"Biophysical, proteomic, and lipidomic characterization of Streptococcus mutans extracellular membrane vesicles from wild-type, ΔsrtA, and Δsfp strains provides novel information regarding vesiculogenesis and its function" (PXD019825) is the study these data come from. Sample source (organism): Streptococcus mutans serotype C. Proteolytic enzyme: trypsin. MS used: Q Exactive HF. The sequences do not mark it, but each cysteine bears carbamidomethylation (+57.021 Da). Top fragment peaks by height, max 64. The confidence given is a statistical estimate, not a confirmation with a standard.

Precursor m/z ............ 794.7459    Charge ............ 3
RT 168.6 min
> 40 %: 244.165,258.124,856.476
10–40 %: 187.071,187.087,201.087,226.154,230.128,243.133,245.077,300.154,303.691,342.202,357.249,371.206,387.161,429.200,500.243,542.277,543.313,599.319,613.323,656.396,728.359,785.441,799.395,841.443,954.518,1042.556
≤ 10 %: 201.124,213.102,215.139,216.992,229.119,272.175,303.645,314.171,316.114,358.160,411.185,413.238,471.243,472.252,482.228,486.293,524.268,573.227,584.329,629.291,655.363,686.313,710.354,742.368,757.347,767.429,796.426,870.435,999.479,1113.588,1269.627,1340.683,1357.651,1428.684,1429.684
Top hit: AWLEVEILADEAWAELGEIPK
Posterior probability: 0.99
Other contenders: n/a
Modified residues: none | Monoisotopic mass: 2381.2155 Da | Protein: Adenylosuccinate lyase (purB, P72478) | Position in protein: 22-42 | Organism: Streptococcus mutans | Neutral mass: 2381.216 Da | Residues whose order the peaks leave open: A1-W2, D10-E11, P20-K21
Annotation: 187.071 = int AD; 201.087 = int EA; 201.124 = int EV-CO; 215.139 = int LE-CO; 226.154 = y2-H2O; 229.119 = int EV; 230.128 = a2; 243.133 = int LE; 244.165 = y2; 245.077 = int DE; 258.124 = b2; 300.154 = int LAD; 314.171 = int AEL; 316.114 = int ADE; 342.202 = int LEV; 357.249 = y3; 358.160 = int EVE; 371.206 = b3; 413.238 = int ILAD; 429.200 = int LADE; 471.243 = int LEVE; 472.252 = a4; 486.293 = y4; 500.243 = b4; 543.313 = y5; 599.319 = b5; 656.396 = y6; 710.354 = b6-H2O; 728.359 = b6; 767.429 = y7-H2O; 785.441 = y7; 841.443 = b7; 856.476 = y8; 954.518 = b8; 1042.556 = y9; 1113.588 = y10; 1269.627 = b11; 1340.683 = b12; 1357.651 = y12; 1428.684 = y13